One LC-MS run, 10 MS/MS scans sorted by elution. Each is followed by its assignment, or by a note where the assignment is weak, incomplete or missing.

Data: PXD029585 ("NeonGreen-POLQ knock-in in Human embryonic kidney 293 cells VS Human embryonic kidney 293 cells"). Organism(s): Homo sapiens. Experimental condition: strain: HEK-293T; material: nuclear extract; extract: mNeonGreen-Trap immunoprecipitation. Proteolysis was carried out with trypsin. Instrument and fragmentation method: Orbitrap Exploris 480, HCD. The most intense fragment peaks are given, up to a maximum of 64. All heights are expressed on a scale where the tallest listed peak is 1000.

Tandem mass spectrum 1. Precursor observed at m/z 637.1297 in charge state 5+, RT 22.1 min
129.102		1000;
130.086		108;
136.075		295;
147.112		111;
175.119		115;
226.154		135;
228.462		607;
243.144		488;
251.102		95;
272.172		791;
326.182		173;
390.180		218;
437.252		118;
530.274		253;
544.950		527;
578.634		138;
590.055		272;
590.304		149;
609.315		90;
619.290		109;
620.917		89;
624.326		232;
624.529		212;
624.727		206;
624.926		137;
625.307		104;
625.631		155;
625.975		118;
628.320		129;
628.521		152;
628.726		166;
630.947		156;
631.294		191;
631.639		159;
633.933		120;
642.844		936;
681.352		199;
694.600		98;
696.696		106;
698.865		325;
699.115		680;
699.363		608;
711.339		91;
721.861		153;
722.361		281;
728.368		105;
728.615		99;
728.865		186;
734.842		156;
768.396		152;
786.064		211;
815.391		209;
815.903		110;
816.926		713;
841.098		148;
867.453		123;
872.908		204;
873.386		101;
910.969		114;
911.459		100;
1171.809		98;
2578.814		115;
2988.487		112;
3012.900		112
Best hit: GGKM(+15.99)PGGPKPGGGPGLSTPGGHPKPPHRGGGEPR (confidence 90%)
Peaks accounted for: 175.12 = y1 | 243.14 = b3 | 272.17 = y2 | 326.18 = b4-CH4SO | 390.18 = b4 | 437.25 = internal PGGPK | 530.27 = y10²⁺ | 544.95 = y16³⁺ | 578.63 = y17³⁺ | 624.33 = parent-CH4SO⁵⁺ | 624.53 = parent-CH4SO⁵⁺ M+1 | 624.73 = parent-CH4SO⁵⁺ M+2 | 624.93 = parent-CH4SO⁵⁺ M+3 | 642.84 = y12²⁺ | 681.35 = b16²⁺ | 696.70 = y21³⁺ | 711.34 = y7-NH3 | 728.37 = y7 | 768.40 = y15²⁺ | 786.06 = y25³⁺ | 815.39 = b19-NH3²⁺ | 816.93 = y16²⁺ | 867.45 = y17²⁺ | 910.97 = y18²⁺

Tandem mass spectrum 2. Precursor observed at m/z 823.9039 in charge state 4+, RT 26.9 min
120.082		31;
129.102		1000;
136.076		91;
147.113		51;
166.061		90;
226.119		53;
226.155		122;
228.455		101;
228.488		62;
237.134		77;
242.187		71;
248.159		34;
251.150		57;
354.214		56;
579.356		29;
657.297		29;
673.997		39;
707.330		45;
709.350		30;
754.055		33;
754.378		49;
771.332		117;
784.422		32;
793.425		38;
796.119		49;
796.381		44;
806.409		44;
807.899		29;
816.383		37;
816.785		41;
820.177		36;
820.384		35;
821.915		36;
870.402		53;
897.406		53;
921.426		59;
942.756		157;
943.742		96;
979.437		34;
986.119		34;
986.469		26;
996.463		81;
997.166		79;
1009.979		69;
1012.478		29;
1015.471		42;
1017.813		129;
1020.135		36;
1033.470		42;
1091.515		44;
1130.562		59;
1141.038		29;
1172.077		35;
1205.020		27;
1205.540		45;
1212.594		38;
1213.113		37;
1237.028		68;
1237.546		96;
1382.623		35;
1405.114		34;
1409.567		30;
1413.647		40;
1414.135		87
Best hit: IKPKPQKPTHEQREADSSSDYVNM(+15.99)DFTK (confidence 90%)
Peaks accounted for: 120.08 = F immonium | 129.10 = y1-H2O | 136.08 = Y immonium | 147.11 = y1 | 242.19 = b2 | 248.16 = y2 | 354.21 = internal KPQ | 657.30 = y5 | 754.06 = b20³⁺ | 771.33 = y6 | 806.41 = y7-CH4SO | 807.90 = parent-CH4SO⁴⁺ | 870.40 = y7 | 942.76 = y24³⁺ | 1015.47 = y8-H2O | 1017.81 = y26³⁺ | 1033.47 = y8 | 1130.56 = b20²⁺ | 1237.03 = y21²⁺ | 1405.11 = y24-NH3²⁺ | 1409.57 = y12 | 1413.65 = y24²⁺

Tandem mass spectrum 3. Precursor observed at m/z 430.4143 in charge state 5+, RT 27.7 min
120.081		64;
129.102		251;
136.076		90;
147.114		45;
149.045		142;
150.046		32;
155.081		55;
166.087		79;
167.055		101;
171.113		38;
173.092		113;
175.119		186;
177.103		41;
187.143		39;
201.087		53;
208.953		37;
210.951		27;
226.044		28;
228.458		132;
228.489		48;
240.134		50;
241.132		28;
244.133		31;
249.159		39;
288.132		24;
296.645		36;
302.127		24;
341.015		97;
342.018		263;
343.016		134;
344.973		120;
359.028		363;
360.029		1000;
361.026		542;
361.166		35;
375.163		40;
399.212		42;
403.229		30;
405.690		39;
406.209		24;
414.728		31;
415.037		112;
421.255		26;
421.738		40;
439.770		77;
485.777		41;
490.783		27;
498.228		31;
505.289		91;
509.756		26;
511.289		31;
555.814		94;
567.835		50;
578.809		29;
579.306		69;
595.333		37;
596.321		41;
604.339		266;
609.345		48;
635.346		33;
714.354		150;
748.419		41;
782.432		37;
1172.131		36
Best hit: AEEKENHCPTMLRPLSHR (confidence 90%)
Peaks accounted for: 173.09 = a2 | 175.12 = y1 | 201.09 = b2 | 399.21 = y3 | 403.23 = y10³⁺ | 439.77 = y7²⁺ | 505.29 = y8²⁺ | 555.81 = y9²⁺ | 595.33 = y10-H2O²⁺ | 604.34 = y10²⁺ | 609.35 = y5 | 748.42 = y6-NH3

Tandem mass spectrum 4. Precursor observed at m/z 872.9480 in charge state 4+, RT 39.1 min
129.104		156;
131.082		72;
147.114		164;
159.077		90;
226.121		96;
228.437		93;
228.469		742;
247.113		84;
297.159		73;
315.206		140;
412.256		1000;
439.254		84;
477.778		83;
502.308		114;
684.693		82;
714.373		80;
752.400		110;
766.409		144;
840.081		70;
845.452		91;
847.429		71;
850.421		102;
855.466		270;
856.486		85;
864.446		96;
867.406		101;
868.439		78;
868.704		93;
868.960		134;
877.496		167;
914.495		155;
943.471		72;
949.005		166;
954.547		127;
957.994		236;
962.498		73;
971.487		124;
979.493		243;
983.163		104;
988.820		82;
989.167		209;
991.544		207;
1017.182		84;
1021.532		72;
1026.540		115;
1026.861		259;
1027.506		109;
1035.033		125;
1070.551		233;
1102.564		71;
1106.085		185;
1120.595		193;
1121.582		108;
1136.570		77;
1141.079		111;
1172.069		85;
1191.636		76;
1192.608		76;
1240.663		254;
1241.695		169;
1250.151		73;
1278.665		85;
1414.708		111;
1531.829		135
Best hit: SAPSRATALVGTGAPGHPQASPGAASAENGGTHLPPAK (confidence 90%)
Peaks accounted for: 129.10 = y1-H2O | 131.08 = a2 | 147.11 = y1 | 159.08 = b2 | 226.12 = internal PQ | 297.16 = internal PQA | 315.21 = y3 | 412.26 = y4 | 439.25 = y9²⁺ | 477.78 = b10²⁺ | 766.41 = b17²⁺ | 855.47 = b9 | 868.44 = parent-H2O⁴⁺ | 868.70 = parent-NH3⁴⁺ | 868.96 = parent-NH3⁴⁺ M+1 | 877.50 = y9 | 914.50 = b20²⁺ | 949.01 = b21-H2O²⁺ | 954.55 = b10 | 957.99 = b21²⁺ | 979.49 = y21²⁺ | 988.82 = b33³⁺ | 991.54 = y10 | 1026.54 = b23-NH3²⁺ | 1035.03 = b23²⁺ | 1070.55 = b24²⁺ | 1102.56 = y11-H2O | 1106.09 = b25²⁺ | 1120.60 = y11 | 1141.08 = b26-NH3²⁺ | 1191.64 = y12 | 1240.66 = b14 | 1278.67 = y13 | 1531.83 = b17

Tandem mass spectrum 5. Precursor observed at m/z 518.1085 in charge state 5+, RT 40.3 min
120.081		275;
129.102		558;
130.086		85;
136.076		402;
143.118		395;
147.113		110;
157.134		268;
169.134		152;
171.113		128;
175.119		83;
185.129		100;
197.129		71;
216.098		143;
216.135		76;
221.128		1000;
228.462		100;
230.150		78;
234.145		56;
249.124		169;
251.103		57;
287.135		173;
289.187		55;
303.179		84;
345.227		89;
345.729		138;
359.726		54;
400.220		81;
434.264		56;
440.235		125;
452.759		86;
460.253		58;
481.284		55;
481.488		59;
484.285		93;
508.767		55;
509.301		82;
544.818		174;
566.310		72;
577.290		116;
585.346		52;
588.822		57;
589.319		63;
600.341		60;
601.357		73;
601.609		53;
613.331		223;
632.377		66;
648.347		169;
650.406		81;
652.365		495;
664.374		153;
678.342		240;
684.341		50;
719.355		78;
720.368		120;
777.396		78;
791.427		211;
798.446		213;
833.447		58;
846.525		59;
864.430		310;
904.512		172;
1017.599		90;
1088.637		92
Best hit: AIPVTRPVPVTKPVTVSRPM(+15.99)PVTK (confidence 60%)
Peaks accounted for: 129.10 = y1-H2O | 130.09 = y1-NH3 | 147.11 = y1 | 157.13 = a2 | 185.13 = b2 | 230.15 = y2-H2O | 481.28 = y22⁵⁺ | 481.49 = y22⁵⁺ M+1 | 566.31 = y10²⁺ | 632.38 = y12-CH4SO²⁺ | 664.37 = y12²⁺
Likely also present: TFSQALLLTHHQR (3+), giving 175.12 = y1 | 249.12 = b2 | 303.18 = y2 | 440.24 = y3 | 678.34 = y5 | 791.43 = y6 | 904.51 = y7 | 1017.60 = y8 | 1088.64 = y9

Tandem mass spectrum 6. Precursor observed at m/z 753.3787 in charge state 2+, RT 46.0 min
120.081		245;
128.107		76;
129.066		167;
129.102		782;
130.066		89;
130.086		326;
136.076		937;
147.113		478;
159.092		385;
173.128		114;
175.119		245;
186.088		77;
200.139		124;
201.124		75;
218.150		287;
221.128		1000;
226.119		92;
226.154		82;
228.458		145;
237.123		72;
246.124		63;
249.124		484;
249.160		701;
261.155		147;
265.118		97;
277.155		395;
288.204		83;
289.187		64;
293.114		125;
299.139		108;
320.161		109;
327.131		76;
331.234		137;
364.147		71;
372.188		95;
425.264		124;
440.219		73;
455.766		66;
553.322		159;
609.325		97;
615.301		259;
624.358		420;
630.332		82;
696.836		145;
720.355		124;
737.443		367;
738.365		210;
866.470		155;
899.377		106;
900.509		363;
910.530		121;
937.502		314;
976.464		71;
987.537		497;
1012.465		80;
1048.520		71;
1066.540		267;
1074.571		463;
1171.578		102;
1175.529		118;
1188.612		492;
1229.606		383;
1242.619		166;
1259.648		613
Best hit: LYYEAKEYDLAK (confidence 99%)
Peaks accounted for: 129.10 = y1-H2O | 130.09 = y1-NH3 | 136.08 = Y immonium | 147.11 = y1 | 200.14 = y2-H2O | 201.12 = y2-NH3 | 218.15 = y2 | 249.16 = a2 | 277.16 = b2 | 331.23 = y3 | 440.22 = b3 | 609.33 = y5 | 615.30 = y10²⁺ | 696.84 = y11²⁺ | 720.36 = y6-H2O | 738.37 = y6 | 866.47 = y7 | 937.50 = y8 | 1048.52 = y9-H2O | 1066.54 = y9 | 1175.53 = b9 | 1229.61 = y10

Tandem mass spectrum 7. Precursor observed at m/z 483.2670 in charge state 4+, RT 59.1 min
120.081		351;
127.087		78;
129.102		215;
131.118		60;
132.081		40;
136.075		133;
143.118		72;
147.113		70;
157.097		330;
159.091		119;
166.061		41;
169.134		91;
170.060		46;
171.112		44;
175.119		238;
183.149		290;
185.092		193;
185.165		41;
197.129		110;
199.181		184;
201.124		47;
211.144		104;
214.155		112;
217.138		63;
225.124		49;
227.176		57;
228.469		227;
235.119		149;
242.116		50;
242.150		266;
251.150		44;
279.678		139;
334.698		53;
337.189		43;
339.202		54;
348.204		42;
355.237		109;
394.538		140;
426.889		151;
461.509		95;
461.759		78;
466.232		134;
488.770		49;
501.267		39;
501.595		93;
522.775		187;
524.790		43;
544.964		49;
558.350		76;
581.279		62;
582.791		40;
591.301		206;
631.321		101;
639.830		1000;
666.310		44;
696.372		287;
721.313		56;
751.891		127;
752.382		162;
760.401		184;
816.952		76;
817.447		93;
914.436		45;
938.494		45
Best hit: SPLLQLPHIEEDNLRR (confidence 99%)
Peaks accounted for: 157.10 = a2 | 175.12 = y1 | 183.15 = internal PL-CO | 185.09 = b2 | 199.18 = internal LL-CO | 211.14 = internal PL | 214.16 = internal LQ-CO | 227.18 = internal LL | 235.12 = internal PH | 242.15 = internal LQ | 251.15 = internal HI | 279.68 = y4²⁺ | 337.19 = y5²⁺ | 339.20 = internal QLP | 348.20 = internal LPH | 394.54 = y9³⁺ | 426.89 = y10³⁺ | 461.51 = y15⁴⁺ | 461.76 = y15⁴⁺ M+1 | 466.23 = y7²⁺ | 522.78 = y8²⁺ | 544.96 = y13³⁺ | 558.35 = y4 | 582.79 = y9-NH3²⁺ | 591.30 = y9²⁺ | 631.32 = y10-NH3²⁺ | 639.83 = y10²⁺ | 696.37 = y11²⁺ | 721.31 = internal PHIEED | 751.89 = y12-NH3²⁺ | 760.40 = y12²⁺ | 914.44 = y7-NH3

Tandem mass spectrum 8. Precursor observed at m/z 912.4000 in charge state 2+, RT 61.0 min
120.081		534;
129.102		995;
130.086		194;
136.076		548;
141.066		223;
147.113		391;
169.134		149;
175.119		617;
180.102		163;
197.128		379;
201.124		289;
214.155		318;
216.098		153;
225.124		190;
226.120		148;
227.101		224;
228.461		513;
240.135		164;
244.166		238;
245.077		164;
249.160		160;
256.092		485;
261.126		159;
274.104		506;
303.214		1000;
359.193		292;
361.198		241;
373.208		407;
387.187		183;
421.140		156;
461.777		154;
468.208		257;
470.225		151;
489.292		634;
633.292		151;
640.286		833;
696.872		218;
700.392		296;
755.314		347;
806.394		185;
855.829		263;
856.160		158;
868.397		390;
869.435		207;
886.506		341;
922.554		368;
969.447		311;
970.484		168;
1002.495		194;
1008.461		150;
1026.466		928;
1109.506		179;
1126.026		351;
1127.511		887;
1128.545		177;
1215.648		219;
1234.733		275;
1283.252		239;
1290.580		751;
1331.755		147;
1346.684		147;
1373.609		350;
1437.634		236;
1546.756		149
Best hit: unknown

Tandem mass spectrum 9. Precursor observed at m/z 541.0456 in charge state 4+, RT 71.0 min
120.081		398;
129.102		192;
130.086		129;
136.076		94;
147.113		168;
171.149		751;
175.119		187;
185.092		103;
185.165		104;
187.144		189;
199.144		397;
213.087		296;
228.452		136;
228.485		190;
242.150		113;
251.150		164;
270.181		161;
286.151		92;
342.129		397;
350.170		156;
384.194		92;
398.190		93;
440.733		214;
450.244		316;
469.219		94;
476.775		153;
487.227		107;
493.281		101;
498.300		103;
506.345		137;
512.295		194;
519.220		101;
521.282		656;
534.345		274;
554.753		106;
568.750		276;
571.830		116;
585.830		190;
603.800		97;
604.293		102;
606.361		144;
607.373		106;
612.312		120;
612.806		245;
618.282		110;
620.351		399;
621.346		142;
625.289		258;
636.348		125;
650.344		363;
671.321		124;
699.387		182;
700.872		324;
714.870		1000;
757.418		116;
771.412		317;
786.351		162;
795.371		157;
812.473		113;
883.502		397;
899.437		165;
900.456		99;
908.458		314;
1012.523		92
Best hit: RANRLLNNAFEELVAFQR (confidence 99%)
Peaks accounted for: 120.08 = F immonium | 175.12 = y1 | 286.15 = y2-NH3 | 450.24 = y3 | 476.78 = b8²⁺ | 512.30 = b9²⁺ | 521.28 = y4 | 585.83 = b10²⁺ | 620.35 = y5 | 650.34 = b11²⁺ | 714.87 = b12²⁺ | 771.41 = b13²⁺
Likely also present: SNHDKNVIPDEVLQTLLDHYSHK (5+), giving 147.11 = y1 | 671.32 = y5 | 786.35 = y6 | 795.37 = b7 | 899.44 = y7 | 908.46 = b8 | 1012.52 = y8

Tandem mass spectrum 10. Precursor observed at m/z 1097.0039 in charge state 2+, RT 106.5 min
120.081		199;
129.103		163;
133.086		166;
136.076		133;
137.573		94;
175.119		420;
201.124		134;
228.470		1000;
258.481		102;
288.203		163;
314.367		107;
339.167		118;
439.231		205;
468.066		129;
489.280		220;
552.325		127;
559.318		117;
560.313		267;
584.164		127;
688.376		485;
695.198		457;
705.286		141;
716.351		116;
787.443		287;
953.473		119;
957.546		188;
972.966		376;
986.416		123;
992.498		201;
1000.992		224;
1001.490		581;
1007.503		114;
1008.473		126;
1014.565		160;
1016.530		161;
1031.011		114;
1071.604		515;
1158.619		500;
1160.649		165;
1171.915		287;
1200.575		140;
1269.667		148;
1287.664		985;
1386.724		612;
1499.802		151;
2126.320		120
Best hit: none found